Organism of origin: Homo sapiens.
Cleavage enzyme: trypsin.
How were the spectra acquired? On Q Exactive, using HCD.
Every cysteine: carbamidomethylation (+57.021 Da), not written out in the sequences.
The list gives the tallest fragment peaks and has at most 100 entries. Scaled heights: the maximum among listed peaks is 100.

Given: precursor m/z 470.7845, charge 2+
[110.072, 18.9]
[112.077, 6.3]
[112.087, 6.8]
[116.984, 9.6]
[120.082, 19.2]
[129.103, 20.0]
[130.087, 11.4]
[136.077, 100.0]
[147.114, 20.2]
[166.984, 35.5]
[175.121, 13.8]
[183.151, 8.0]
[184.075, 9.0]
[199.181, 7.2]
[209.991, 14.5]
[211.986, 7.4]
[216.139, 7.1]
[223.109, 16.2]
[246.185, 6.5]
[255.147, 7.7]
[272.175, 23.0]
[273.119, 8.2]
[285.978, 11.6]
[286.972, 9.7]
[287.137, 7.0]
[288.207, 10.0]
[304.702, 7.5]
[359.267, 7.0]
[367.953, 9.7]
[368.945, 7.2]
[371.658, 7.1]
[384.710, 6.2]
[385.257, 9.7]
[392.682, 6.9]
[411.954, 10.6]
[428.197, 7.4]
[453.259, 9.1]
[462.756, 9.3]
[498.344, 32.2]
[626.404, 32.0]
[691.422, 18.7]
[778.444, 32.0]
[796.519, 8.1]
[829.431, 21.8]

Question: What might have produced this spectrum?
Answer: GSGLQLLPR
Probability correct: 0.99

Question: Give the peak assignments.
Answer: 112.087 = imm R-17 | 175.121 = y1 | 184.075 = b3-18 | 255.147 = y2-17 | 272.175 = y2 | 385.257 = y3 | 498.344 = y4 | 626.404 = y5 | 796.519 = y7

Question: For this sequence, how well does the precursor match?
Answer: The deviation from the calculated m/z of 470.7824 is +4.5 ppm.

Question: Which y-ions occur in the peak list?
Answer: y1, y2, y3, y4, y5 and y7.

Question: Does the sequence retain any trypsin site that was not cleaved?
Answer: No missed cleavages.

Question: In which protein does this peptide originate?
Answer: F-box only protein 10 (FBXO10, Q9UK96), residues 826 to 834.